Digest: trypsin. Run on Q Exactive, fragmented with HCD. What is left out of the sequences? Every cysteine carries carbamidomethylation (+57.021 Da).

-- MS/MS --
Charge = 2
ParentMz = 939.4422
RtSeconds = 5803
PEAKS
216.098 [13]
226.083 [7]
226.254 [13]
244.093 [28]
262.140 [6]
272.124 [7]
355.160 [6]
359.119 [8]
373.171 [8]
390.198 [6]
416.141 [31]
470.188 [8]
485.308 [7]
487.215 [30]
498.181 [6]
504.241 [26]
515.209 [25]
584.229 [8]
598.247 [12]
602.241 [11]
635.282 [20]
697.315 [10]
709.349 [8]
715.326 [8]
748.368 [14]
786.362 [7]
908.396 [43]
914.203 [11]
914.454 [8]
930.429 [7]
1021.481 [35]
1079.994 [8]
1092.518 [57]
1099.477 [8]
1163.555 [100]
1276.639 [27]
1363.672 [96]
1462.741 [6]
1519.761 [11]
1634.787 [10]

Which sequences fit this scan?
NEDGVSIAALCLMNQDK
P(correct): 99%

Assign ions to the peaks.
m/z 262.14: y2 +DK
m/z 390.20: y3 +Q
m/z 504.24: y4 +N
m/z 635.28: y5 +M
m/z 748.37: y6 +L
m/z 908.40: y7 +C
m/z 1021.48: y8 +L
m/z 1092.52: y9 +A
m/z 1163.56: y10 +A
m/z 1276.64: y11 +I
m/z 1363.67: y12 +S
m/z 1462.74: y13 +V
m/z 1519.76: y14 +G
m/z 1634.79: y15 +D
m/z 244.09: b2 +NE
m/z 359.12: b3 +D
m/z 416.14: b4 +G
m/z 515.21: b5 +V
m/z 602.24: b6 +S
m/z 715.33: b7 +I
m/z 786.36: b8 +A
m/z 373.17: y3-NH3
m/z 487.22: y4-NH3
m/z 226.08: b2-H2O
m/z 498.18: b5-NH3
m/z 584.23: b6-H2O
m/z 697.32: b7-H2O
m/z 216.10: a2
m/z 930.43: precursor-H2O++
m/z 272.12: DGV internal

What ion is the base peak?
m/z 1163.555 corresponds to y10, i.e. the last 10 residues (AALCLMNQDK), charge 1+.